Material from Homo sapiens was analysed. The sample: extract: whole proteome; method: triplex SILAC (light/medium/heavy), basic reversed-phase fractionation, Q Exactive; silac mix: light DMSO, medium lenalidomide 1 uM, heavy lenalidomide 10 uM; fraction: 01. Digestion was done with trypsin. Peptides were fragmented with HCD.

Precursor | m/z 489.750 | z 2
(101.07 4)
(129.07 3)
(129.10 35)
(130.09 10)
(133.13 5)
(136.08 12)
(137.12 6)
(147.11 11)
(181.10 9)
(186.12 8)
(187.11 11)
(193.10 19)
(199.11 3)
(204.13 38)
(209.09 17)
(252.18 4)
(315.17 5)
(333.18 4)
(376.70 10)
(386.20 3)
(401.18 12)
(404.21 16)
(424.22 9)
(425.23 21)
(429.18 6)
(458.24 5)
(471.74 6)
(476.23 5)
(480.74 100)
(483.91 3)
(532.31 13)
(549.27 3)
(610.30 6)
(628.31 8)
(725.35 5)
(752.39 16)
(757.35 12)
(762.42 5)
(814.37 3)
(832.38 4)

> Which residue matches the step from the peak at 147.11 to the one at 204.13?
Difference 57.02, in line with glycine (G) (residue mass 57.02).

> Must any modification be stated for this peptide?
No modifications to list.

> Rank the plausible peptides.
{"EPGYKAEGK": 0.99}

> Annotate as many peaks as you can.
129.10 = y_1-H2O+, 130.09 = y_1-NH3+, 136.08 = immonium Y, 147.11 = y_1+, 186.12 = y_2-H2O+, 187.11 = y_2-NH3+, 199.11 = a_2+, 204.13 = y_2+, 209.09 = b_2-H2O+, 315.17 = y_3-H2O+, 333.18 = y_3+, 376.70 = y_7++, 386.20 = y_4-H2O+, 404.21 = y_4+, 425.23 = y_8++, 429.18 = b_4-H2O+, 480.74 = parent-H2O++, 532.31 = y_5+, 628.31 = b_6-H2O+, 752.39 = y_7+, 757.35 = b_7-H2O+, 814.37 = b_8-H2O+, 832.38 = b_8+

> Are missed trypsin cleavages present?
No cut occurred after K5, so the count is 1.

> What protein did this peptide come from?
Thyroid hormone receptor-associated protein 3 (THRAP3, Q9Y2W1), residues 701 to 709.

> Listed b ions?
b8.